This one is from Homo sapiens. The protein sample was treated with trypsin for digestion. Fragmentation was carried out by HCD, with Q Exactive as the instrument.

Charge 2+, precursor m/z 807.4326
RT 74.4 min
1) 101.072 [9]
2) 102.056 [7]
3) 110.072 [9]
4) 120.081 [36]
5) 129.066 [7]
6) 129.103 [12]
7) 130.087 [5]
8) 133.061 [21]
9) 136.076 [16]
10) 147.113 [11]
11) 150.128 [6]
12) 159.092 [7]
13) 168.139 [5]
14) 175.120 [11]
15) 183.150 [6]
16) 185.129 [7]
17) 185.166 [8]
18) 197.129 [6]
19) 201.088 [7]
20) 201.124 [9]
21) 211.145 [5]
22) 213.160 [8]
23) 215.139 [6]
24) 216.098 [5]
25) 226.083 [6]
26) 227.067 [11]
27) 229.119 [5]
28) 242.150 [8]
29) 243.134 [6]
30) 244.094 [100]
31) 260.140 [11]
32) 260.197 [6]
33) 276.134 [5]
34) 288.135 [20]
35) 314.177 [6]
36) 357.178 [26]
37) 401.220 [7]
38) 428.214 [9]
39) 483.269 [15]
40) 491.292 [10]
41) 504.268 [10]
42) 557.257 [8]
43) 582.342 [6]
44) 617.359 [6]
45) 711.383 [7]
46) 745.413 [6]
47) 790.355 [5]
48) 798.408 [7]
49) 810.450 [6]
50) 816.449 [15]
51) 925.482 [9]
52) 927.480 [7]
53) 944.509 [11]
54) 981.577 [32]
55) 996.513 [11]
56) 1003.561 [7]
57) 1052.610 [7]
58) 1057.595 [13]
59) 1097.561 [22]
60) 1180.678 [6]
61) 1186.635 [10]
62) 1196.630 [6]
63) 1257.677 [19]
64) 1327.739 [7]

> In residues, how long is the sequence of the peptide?
14 amino acid residues.

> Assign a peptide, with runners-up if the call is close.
{"DQIAELQAQIDELK": "99%"}

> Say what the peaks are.
101.072: immonium Q; 102.056: immonium E; 129.103: y1-H2O; 130.087: y1-NH3; 147.113: y1; 185.129: internal IA; 201.088: internal AE; 201.124: internal ID-CO; 215.139: internal EL-CO; 216.098: a2; 226.083: b2-H2O; 227.067: b2-NH3; 229.119: internal ID; 242.150: internal QI; 243.134: internal EL; 244.094: b2; 260.197: y2; 357.178: b3; 428.214: b4; 504.268: y4; 557.257: b5; 617.359: y5; 745.413: y6; 798.408: b7; 816.449: y7; 927.480: y8-NH3; 944.509: y8; 1057.595: y9; 1186.635: y10; 1257.677: y11

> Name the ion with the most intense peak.
At m/z 244.094 the ion is b2, which denotes the first 2 residues (DQ), charge 1+.

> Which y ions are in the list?
y1, y2, y4, y5, y6, y7, y8, y9, y10 and y11.

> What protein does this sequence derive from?
Myosin-10 (MYH10, P35580), residues 1069 to 1082.